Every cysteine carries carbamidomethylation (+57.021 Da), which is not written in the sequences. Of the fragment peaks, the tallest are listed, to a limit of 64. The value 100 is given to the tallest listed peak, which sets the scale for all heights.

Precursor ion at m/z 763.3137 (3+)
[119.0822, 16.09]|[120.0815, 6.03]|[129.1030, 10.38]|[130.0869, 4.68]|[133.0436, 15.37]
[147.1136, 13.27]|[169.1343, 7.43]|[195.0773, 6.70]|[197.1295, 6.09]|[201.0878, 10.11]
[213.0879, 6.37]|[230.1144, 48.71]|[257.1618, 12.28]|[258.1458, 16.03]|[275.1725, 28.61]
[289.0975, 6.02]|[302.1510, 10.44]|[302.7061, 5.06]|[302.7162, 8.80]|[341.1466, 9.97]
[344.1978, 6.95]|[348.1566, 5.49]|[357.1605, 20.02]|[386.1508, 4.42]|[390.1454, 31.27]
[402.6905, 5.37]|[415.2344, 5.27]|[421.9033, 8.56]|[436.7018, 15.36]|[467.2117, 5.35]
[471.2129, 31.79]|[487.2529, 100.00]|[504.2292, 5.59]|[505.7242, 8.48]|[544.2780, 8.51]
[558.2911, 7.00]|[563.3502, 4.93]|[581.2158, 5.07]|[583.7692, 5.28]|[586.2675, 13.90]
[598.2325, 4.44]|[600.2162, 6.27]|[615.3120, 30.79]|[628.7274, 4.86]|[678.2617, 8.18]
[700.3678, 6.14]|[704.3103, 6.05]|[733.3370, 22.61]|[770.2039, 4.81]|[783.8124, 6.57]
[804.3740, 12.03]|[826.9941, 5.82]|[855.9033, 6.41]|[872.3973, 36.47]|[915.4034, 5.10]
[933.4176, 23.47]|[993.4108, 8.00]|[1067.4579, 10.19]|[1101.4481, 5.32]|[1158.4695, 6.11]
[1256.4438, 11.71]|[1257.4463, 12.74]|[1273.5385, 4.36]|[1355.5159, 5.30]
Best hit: TQCPVFAEVGCS[+79.9663]PCGAPDQK (confidence 0.99)
Formula: C91H143N26O35PS3
Precursor error: +3.7 ppm
Intensity explained: 81%
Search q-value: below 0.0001
Neutral mass: 2286.919 Da
Interpreted peaks:
- immonium F, 120.0815
- y1-H2O, 129.1030
- y1-NH3, 130.0869
- immonium C(cam), 133.0436
- y1, 147.1136
- internal PV-CO, 169.1343
- internal PV, 197.1295
- internal AE, 201.0878
- b2-NH3, 213.0879
- b2, 230.1144
- y2-H2O, 257.1618
- y2-NH3, 258.1458
- y2, 275.1725
- internal QC, 289.0975
- internal PDQ, 341.1466
- internal PVF, 344.1978
- internal FAE, 348.1566
- internal CPV, 357.1605
- internal QCP, 386.1508
- b3, 390.1454
- internal PVFA, 415.2344
- y8++, 436.7018
- y9-H3PO4++, 471.2129
- y4, 487.2529
- internal CPVF, 504.2292
- internal PVFAE, 544.2780
- y5, 558.2911
- b5, 586.2675
- internal PCGAPD, 598.2325
- y10++, 600.2162
- y6, 615.3120
- y11++, 628.7274
- y12++, 678.2617
- b6, 733.3370
- b7, 804.3740
- y8, 872.3973
- b8-H2O, 915.4034
- b8, 933.4176
- y10-H3PO4, 1101.4481
- y11-H3PO4, 1158.4695
- y11, 1256.4438
- y11 13C, 1257.4463
- y12, 1355.5159

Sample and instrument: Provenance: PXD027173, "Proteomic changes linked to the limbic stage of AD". Species: Homo sapiens. Conditions of this sample: material: brain tissue, perirhinal cortex; clinical group: Alzheimer's disease (Braak stage III-IV); extract: Fe(III)-IMAC phosphopeptide enrichment. Proteins were proteolysed with trypsin. The spectra come from Q Exactive HF, and fragmentation was by HCD.